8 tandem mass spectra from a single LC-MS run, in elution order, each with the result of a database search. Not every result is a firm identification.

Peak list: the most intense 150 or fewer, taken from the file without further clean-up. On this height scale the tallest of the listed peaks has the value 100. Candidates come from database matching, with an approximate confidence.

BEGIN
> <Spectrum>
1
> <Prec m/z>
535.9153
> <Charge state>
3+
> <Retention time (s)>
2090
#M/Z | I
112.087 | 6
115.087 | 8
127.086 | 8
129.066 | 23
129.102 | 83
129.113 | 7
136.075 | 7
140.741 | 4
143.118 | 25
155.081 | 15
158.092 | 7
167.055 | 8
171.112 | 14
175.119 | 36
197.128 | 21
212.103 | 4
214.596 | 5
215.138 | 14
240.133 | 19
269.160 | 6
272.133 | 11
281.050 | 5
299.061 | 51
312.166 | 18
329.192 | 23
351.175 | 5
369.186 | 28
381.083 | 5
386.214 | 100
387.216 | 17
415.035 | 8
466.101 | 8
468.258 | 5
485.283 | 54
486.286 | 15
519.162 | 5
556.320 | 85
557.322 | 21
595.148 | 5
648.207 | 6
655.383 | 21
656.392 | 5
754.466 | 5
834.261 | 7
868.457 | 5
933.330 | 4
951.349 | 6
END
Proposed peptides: none found

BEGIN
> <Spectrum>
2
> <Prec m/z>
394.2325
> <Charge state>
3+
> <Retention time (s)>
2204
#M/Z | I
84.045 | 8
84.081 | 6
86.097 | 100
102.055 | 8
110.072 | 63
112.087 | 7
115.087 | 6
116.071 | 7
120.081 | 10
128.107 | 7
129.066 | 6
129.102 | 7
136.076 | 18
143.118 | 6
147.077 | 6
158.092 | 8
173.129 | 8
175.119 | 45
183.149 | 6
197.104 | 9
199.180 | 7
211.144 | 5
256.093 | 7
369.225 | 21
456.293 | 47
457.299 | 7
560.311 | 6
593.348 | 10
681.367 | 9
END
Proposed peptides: unknown

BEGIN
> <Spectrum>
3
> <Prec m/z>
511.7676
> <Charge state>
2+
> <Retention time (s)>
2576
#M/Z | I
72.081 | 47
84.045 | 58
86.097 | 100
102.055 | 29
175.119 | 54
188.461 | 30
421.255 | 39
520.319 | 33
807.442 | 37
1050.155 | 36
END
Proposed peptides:
1. QSESAVVFR - 90%
Mods: none; Theoretical neutral mass: 1021.5193 Da
Identified fragments: y1 (175.12) | y3 (421.26) | y4 (520.32) | y7 (807.44) | imm. V (72.08) | imm. E-H2O (84.05) | imm. E (102.06)

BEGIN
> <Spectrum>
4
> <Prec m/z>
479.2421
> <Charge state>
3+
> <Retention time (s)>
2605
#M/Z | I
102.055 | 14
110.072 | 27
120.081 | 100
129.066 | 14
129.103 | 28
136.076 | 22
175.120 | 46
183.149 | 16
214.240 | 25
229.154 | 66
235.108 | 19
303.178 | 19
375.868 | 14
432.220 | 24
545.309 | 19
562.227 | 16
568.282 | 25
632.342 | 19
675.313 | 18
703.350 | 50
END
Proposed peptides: no peptide assigned

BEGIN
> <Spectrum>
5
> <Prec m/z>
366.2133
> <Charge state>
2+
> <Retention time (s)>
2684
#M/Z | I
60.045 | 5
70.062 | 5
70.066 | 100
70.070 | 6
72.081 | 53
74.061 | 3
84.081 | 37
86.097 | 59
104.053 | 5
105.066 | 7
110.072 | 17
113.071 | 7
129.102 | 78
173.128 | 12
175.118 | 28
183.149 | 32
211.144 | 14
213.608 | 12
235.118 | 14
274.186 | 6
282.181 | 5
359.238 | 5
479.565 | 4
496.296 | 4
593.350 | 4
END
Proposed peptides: no peptide assigned

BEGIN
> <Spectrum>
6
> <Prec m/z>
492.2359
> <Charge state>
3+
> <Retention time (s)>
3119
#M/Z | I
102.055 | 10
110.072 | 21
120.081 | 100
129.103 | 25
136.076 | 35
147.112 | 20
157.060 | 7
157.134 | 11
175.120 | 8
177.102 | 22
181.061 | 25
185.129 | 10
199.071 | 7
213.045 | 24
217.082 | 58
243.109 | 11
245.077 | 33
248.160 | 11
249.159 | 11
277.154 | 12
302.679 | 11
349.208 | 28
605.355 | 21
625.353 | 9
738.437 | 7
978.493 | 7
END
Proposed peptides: unassigned

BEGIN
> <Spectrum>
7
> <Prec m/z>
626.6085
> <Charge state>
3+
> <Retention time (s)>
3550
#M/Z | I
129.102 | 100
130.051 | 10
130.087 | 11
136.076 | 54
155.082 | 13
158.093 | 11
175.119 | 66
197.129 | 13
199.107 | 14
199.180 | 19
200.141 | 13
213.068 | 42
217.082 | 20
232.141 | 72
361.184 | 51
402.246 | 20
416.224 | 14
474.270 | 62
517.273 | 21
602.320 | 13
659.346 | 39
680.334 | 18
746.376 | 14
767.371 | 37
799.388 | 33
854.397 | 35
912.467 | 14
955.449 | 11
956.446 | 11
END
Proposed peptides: unknown
Several fragments fit a peptide of similar m/z: AKIVATLGPATSSYDQVR (3+, m/z 626.34): y1 (175.12) | b2 (200.14) | y3 (402.25) | y4 (517.27) | y5 (680.33) | y6 (767.37) | y7 (854.40) | y8 (955.45)

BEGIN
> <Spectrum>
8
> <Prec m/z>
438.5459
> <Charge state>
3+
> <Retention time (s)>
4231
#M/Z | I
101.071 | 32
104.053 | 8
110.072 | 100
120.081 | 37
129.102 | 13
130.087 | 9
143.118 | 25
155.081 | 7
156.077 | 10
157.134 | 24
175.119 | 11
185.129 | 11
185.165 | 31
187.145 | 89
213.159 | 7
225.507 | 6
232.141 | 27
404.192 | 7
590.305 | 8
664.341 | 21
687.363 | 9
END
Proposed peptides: not identified

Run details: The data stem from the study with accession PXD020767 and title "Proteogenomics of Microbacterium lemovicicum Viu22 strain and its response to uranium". Organism: Microbacterium sp. LEw-1055. Sample details: strain: Viu22. The digesting enzyme was trypsin. The spectra were recorded on Q Exactive HF.